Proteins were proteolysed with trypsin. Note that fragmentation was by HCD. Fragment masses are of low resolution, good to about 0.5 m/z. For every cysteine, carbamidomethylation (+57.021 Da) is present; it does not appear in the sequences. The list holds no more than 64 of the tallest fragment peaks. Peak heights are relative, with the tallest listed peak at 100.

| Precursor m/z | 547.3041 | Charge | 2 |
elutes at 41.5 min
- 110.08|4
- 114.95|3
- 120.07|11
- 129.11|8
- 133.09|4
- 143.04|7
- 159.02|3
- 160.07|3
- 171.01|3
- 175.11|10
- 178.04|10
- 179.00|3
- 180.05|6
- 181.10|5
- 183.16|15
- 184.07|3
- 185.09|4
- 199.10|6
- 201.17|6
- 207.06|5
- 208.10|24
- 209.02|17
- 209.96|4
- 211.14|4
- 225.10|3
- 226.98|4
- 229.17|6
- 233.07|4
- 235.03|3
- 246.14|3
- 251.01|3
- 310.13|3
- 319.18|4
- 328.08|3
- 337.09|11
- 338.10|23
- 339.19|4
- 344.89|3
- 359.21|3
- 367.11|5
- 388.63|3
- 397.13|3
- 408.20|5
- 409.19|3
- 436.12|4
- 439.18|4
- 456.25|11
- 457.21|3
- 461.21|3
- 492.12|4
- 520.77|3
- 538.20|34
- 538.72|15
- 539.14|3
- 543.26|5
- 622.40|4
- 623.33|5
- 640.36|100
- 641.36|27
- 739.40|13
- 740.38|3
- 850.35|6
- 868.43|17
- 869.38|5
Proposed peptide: QPEVPSPLAR
Match probability: 0.99
Modified residues: none | Chemical formula: C48H80N14O15 | Theoretical neutral mass: 1092.5928 Da | Intensity explained: 60% | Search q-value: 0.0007 | Measured neutral mass: 1092.594 Da | Order taken from the database: Q1-P2
Identified fragments: 640.36 y6 | 538.20 parent-H2O 2+ | 641.36 y6 isotope | 208.10 b2-H2O | 338.10 b3-NH3 | 868.43 y8 | 739.40 y7 | 337.09 b3-H2O | 456.25 y4 | 175.11 y1 | 229.17 y2-NH3 | 850.35 y8-H2O | 543.26 y5 | 623.33 y6-NH3 | 869.38 y8 isotope | 622.40 y6-H2O | 436.12 b4-H2O | 740.38 y7 isotope | 246.14 y2 | 457.21 y4 isotope | 359.21 y3